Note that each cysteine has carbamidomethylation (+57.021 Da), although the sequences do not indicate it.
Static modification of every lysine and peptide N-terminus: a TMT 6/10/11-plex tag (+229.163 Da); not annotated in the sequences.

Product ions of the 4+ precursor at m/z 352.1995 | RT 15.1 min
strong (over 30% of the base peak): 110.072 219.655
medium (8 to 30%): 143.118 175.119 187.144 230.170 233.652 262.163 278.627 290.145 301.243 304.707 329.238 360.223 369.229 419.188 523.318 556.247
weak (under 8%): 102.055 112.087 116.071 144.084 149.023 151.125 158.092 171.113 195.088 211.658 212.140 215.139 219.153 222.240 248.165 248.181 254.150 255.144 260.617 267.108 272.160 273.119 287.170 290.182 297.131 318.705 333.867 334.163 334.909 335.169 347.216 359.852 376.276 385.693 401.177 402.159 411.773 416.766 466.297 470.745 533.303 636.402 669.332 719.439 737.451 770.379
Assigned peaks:
m/z 175.119: y1
m/z 290.145: y2
m/z 419.188: y3
m/z 556.247: y4
m/z 278.627: y4^2+
m/z 669.332: y5
m/z 335.169: y5^2+
m/z 770.379: y6
m/z 385.693: y6^2+
m/z 470.745: y8^2+
m/z 359.852: y9^3+
m/z 329.238: b1
m/z 466.297: b2
m/z 233.652: b2^2+
m/z 523.318: b3
m/z 262.163: b3^2+
m/z 636.402: b4
m/z 318.705: b4^2+
m/z 737.451: b5
m/z 369.229: b5^2+
m/z 158.092: y1-17
m/z 273.119: y2-17
m/z 401.177: y3-18
m/z 402.159: y3-17
m/z 719.439: b5-18
m/z 360.223: b5-18^2+
m/z 416.766: b6-18^2+
m/z 301.243: a1
m/z 143.118: GI-28 internal
m/z 171.113: GI internal
m/z 187.144: IT-28 internal
m/z 195.088: HG internal
m/z 215.139: IT internal
m/z 254.150: GIT-18 internal
m/z 267.108: HE internal
m/z 272.160: GIT internal
m/z 102.055: imm. E
m/z 110.072: imm. H
m/z 112.087: imm. R-17
m/z 230.170: whole tag
Candidates, best first:
1) VHGITIHEDR, 0.99
Modifications: only the fixed ones | Precursor error: +0.9 ppm | Share of listed intensity explained: 83% | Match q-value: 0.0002 | Neutral mass: 1404.769 Da

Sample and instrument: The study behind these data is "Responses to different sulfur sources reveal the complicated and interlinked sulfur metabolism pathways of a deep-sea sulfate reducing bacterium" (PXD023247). Organism of origin: Oceanidesulfovibrio marinus. Sample conditions: run type: fraction series; strain: CS1; material: cells. The proteins underwent trypsin digestion. MS instrument: Q Exactive Plus | fragmentation: HCD.